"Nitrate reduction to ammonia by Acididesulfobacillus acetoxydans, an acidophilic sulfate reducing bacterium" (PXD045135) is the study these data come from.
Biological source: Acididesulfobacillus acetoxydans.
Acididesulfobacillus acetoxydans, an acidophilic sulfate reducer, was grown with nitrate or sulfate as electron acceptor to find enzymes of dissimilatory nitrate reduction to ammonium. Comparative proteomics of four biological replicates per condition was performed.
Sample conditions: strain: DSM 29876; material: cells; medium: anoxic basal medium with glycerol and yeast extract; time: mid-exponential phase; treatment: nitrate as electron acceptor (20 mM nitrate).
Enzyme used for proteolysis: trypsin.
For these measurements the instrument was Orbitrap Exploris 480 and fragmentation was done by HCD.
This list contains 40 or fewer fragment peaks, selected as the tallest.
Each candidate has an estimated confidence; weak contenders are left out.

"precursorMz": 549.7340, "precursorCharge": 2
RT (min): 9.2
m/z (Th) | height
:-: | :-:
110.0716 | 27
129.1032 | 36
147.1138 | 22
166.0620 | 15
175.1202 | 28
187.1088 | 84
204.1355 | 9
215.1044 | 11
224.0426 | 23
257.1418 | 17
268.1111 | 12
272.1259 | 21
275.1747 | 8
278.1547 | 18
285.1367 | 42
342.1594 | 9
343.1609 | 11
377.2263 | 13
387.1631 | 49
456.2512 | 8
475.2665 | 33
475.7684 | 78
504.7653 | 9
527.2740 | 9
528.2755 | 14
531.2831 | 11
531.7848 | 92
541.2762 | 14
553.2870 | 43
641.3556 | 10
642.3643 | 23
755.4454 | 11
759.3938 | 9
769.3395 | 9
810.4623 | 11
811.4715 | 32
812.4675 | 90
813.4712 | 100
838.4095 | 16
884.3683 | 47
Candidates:
- DVDDESYAGK [high]
Mods: none; Chemical formula: C45H67N11O21; Calculated mass: 1097.4513 Da; Bond coverage: 5 of 9; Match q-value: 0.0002; Protein: Cobalamin (Vitamin B12)-binding domain protein (DEACI_1424, A0A8S0WX69); Taxon: Acididesulfobacillus acetoxydans; Neutral mass: 1097.453 Da
Ions assigned:
m/z 147.1138: y1
m/z 204.1355: y2
m/z 275.1747: y3
m/z 769.3395: y7
m/z 884.3683: y8
m/z 215.1044: b2
m/z 129.1032: y1-H2O
m/z 187.1088: a2